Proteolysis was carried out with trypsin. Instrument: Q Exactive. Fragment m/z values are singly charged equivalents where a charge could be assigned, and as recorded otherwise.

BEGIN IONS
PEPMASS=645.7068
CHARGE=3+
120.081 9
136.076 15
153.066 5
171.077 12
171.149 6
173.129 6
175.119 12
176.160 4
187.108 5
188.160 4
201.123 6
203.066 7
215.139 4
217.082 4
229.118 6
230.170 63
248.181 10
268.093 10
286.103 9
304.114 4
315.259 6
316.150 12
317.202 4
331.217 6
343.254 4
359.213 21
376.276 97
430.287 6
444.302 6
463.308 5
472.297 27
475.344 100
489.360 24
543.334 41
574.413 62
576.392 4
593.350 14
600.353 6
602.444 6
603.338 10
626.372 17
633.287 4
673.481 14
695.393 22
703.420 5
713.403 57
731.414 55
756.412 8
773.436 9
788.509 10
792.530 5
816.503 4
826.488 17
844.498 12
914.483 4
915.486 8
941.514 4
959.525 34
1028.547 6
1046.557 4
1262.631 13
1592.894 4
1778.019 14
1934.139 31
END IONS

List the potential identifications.
[TMT6plex]-EIATSLDSTDVVVK[TMT6plex] (99%)

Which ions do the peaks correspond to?
- 173.129: int SL-CO
- 201.123: int SL
- 203.066: int DS
- 217.082: int TD
- 229.118: int LD
- 230.170: cleaved tag
- 286.103: int DST-H2O
- 304.114: int DST
- 316.150: int SLD
- 331.217: a1
- 359.213: b1
- 376.276: y1
- 444.302: a2
- 472.297: b2
- 475.344: y2
- 543.334: b3
- 574.413: y3
- 626.372: b4-H2O
- 673.481: y4
- 703.420: a5
- 713.403: b5-H2O
- 731.414: b5
- 788.509: y5
- 816.503: a6
- 826.488: b6-H2O
- 844.498: b6
- 941.514: b7-H2O
- 959.525: b7
- 1028.547: b8-H2O
- 1046.557: b8
- 1262.631: b10

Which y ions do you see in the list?
y1, y2, y3, y4 and y5.